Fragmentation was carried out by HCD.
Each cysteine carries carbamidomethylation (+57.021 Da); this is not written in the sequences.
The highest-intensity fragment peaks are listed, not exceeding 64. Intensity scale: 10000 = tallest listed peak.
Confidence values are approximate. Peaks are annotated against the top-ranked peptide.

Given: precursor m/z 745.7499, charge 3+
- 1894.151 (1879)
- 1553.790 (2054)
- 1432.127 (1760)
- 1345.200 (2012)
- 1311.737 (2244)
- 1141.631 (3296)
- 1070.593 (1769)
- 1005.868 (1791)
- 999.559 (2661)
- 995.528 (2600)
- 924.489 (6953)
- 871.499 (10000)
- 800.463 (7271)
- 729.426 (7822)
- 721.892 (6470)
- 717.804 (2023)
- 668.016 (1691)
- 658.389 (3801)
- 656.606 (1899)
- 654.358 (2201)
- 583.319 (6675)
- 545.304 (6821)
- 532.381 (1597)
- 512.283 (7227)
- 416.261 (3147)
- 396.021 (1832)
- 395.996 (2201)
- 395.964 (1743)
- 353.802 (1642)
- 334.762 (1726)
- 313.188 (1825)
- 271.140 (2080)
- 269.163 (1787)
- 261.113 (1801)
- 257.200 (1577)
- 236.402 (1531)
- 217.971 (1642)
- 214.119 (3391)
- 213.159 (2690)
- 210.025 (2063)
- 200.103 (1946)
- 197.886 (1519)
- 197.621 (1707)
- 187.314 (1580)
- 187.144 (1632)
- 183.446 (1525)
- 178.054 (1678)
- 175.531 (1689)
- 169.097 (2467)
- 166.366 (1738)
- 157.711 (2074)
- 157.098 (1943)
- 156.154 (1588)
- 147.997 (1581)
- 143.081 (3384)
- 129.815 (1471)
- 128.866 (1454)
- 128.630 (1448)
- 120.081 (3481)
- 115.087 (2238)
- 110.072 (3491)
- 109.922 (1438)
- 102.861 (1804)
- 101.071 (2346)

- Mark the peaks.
  416.261	y3
545.304	y4
658.389	y5
729.426	y6
800.463	y7
871.499	y8
999.559	y9
1070.593	y10
1141.631	y11
1311.737	y13
143.081	b2
214.119	b3
313.188	b4
512.283	b6
583.319	b7
654.358	b8
924.489	b11
995.528	b12
115.087	a2
200.103	internal QA
271.140	internal QAA
101.071	Q immonium

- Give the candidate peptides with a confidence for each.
  - AAAVQAAAAQAAVAAQAAALEQLR | 99%

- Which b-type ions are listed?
  b2, b3, b4, b6, b7, b8, b11 and b12.